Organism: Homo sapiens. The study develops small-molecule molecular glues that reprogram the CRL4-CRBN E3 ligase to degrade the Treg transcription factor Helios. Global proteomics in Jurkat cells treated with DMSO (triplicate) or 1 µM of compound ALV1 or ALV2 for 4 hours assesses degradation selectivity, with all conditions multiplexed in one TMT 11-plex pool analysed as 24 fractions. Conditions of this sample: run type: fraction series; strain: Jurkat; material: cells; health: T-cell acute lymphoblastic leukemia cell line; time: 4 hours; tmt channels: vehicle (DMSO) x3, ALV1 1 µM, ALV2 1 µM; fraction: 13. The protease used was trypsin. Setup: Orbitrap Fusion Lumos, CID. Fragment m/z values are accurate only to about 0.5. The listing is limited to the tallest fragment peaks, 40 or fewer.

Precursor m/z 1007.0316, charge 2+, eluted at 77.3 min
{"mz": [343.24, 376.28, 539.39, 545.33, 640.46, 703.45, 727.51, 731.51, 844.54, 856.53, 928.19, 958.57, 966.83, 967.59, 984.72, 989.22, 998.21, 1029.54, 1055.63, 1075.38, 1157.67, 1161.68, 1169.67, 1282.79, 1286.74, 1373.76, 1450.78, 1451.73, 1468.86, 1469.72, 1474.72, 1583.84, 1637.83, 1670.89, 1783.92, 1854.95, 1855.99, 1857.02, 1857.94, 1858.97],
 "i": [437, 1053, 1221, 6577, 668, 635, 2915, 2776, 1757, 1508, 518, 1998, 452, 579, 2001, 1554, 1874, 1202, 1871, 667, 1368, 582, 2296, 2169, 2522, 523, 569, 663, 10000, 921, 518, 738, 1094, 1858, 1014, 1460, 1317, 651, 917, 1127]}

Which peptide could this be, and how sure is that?
[TMT6plex]-LSDGEINAQESTYK[TMT6plex] (almost certain, 99%)

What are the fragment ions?
376.28 = y1 | 539.39 = y2 | 640.46 = y3 | 727.51 = y4 | 856.53 = y5 | 984.72 = y6 | 1055.63 = y7 | 1169.67 = y8 | 1282.79 = y9 | 1468.86 = y11 | 1583.84 = y12 | 1670.89 = y13 | 343.24 = b1 | 545.33 = b3 | 731.51 = b5 | 844.54 = b6 | 958.57 = b7 | 1029.54 = b8 | 1157.67 = b9 | 1286.74 = b10 | 1373.76 = b11 | 1474.72 = b12 | 1637.83 = b13 | 967.59 = y6-NH3 | 1450.78 = y11-H2O | 1451.73 = y11-NH3 | 703.45 = a5 | 998.21 = parent-H2O 2+ | 1469.72 = y11 13C

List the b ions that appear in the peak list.
b1, b3, b5, b6, b7, b8, b9, b10, b11, b12 and b13.